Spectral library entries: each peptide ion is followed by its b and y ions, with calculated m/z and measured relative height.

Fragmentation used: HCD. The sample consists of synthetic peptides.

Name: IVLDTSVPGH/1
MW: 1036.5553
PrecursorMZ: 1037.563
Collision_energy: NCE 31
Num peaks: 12
156.077 304 y1
213.098 128 y2
213.160 79 b2
310.151 999 y3
326.244 32 b3
409.219 67 y4
441.271 62 b4
496.251 19 y5
542.318 29 b5
629.350 49 b6
728.419 13 b7
825.410 19 y8

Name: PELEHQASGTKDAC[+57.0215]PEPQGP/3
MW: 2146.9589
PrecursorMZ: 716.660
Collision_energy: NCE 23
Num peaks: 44
116.071 203 y1
173.092 540 y2
227.103 46 b2
301.151 26 y3
340.187 11 b3
367.677 15 b6++
398.203 477 y4
403.196 16 b7++
446.712 5 b8++
469.229 18 b4
475.222 3 b9++
525.746 4 b10++
527.246 6 y5
589.794 10 b11++
606.288 36 b5
624.299 86 y6
647.307 16 b12++
672.298 16 y13++
682.826 54 b13++
734.347 29 b6
762.841 252 b14++
784.329 19 y7
805.384 53 b7
811.367 24 b15++
840.376 6 y16++
855.367 3 y8
875.889 999 b16++
892.416 24 b8
904.897 12 y17++
924.415 36 b17++
949.437 9 b9
961.439 10 y18++
988.444 510 b18++
1016.955 199 b19++
1025.960 4 y19++
1050.485 24 b10
1098.488 3 y10
1178.580 8 b11
1293.607 5 b12
1343.590 3 y13
1364.644 10 b13
1414.627 3 y14
1524.675 11 b14
1750.770 3 b16

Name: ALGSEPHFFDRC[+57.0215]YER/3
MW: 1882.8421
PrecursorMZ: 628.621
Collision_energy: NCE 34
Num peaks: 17
175.119 294 y1
185.128 208 b2
242.150 101 b3
304.162 14 y2
329.182 23 b4
392.182 53 y5++
467.225 19 y3
523.230 67 y7++
596.764 139 y8++
627.255 84 y4
665.293 113 y9++
713.820 848 y10++
778.341 48 y11++
783.357 90 y5
821.857 120 y12++
850.368 999 y13++
906.910 63 y14++

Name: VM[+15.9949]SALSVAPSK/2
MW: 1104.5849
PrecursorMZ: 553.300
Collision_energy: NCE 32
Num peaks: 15
147.113 263 y1
234.145 85 y2
247.111 318 b2
331.198 822 y3
334.143 135 b3
402.235 367 y4
405.180 49 b4
501.303 85 y5
503.766 127 y10++
518.264 41 b5
588.335 378 y6
701.419 260 y7
772.456 186 y8
859.488 999 y9
1006.524 99 y10

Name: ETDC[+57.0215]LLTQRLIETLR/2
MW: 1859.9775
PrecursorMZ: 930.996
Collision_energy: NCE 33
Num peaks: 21
175.119 407 y1
288.203 71 y2
389.251 258 y3
506.155 67 b4
514.814 26 y8++
518.293 62 y4
559.269 26 b9++
565.338 33 y9++
619.239 65 b5
621.880 35 y10++
631.377 45 y5
732.323 26 b6
744.461 78 y6
758.437 999 y12++
815.951 63 y13++
866.475 199 y14++
1230.615 41 b10
1343.699 65 b11
1472.741 91 b12
1573.789 27 b13
1686.873 50 b14

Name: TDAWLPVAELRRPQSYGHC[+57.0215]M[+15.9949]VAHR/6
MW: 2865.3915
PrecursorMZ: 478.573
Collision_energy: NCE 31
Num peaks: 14
175.119 457 y1
217.082 999 b2
288.119 303 b3
312.178 153 y2
383.215 539 y3
395.178 344 y6++
463.708 57 y7++
474.198 64 b4
482.283 430 y4
629.319 216 y5
693.357 81 b18+++
760.713 271 y19+++
789.349 86 y6
798.407 42 y20+++

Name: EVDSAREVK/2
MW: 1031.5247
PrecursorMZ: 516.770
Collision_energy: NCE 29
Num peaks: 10
147.113 405 y1
229.118 75 b2
246.181 283 y2
345.201 250 y6++
402.714 198 y7++
452.248 220 y8++
689.394 262 y6
787.358 332 b7
804.421 999 y7
886.427 250 b8